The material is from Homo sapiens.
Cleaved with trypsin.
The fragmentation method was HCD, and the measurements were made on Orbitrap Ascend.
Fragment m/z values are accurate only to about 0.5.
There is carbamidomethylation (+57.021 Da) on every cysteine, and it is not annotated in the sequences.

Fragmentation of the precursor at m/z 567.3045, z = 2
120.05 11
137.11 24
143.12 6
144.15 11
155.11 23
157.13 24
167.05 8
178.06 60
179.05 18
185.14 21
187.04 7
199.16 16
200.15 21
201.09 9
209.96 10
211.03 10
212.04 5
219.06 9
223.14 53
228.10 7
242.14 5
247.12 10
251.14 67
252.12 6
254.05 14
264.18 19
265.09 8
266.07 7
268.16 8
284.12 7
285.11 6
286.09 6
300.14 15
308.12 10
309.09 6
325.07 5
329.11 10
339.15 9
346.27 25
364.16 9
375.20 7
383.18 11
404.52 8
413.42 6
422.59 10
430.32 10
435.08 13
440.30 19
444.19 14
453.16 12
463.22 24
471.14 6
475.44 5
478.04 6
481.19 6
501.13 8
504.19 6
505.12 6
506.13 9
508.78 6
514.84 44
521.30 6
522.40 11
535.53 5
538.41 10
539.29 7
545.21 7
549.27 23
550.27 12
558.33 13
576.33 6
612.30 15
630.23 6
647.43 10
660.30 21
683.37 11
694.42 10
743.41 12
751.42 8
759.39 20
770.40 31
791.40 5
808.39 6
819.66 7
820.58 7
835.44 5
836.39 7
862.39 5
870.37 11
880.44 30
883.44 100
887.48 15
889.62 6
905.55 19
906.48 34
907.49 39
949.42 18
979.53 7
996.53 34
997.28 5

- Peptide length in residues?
  The peptide is 11 residues long.

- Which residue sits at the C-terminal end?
  Lysine, K.

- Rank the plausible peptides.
  HLLSAGDGEVK[Label:13C(6)15N(2)] [high, 99%]

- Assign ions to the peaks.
  155.11 (y1), 254.05 (y2), 383.18 (y3), 440.30 (y4), 612.30 (y6), 683.37 (y7), 770.40 (y8), 883.44 (y9), 996.53 (y10), 251.14 (b2), 364.16 (b3), 522.40 (b5), 694.42 (b7), 751.42 (b8), 880.44 (b9), 137.11 (y1-H2O), 346.27 (b3-H2O), 504.19 (b5-H2O), 862.39 (b9-H2O), 223.14 (a2), 558.33 (prec-H2O^2)